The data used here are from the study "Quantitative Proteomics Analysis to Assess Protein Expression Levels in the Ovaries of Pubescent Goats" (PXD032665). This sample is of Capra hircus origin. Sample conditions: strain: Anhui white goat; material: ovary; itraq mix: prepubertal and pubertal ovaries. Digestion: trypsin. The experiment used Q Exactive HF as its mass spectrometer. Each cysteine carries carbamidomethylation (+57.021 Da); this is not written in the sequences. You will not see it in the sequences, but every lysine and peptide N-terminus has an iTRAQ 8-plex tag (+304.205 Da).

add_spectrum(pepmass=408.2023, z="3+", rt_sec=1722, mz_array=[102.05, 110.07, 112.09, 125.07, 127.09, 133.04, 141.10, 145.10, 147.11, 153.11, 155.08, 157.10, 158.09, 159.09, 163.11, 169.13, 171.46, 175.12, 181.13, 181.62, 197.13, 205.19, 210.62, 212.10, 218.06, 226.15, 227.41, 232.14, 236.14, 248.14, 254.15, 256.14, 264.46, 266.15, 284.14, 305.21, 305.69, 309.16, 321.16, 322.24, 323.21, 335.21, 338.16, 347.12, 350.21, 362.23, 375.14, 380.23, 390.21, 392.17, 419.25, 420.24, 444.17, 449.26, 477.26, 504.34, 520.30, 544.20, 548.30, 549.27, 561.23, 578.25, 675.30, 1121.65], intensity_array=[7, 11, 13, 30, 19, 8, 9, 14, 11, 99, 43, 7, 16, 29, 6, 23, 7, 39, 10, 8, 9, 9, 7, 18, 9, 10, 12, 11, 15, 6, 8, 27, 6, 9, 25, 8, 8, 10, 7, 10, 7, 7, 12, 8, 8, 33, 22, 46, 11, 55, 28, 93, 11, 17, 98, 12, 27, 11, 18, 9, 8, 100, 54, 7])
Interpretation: DGAPWCGR, probability 99%
Modified residues: only the fixed ones
Molecular formula: C45[13C]7H79N16[15N]O15S
Calculated monoisotopic mass: 1221.5867 Da
Bonds covered: 7 of 7
Matched peaks:
- 175.12: y1
- 232.14: y2
- 392.17: y3
- 578.25: y4
- 675.30: y5
- 338.16: y5 2+
- 420.24: b1
- 477.26: b2
- 548.30: b3
- 158.09: y1-NH3
- 375.14: y3-NH3
- 561.23: y4-NH3
- 449.26: a2
- 520.30: a3
- 218.06: int. CG
- 256.14: int. PW-CO
- 284.14: int. PW
- 347.12: int. WC
- 444.17: int. PWC
- 112.09: immonium R-NH3
- 133.04: immonium C(cam)
- 159.09: immonium W
- 305.21: tag ion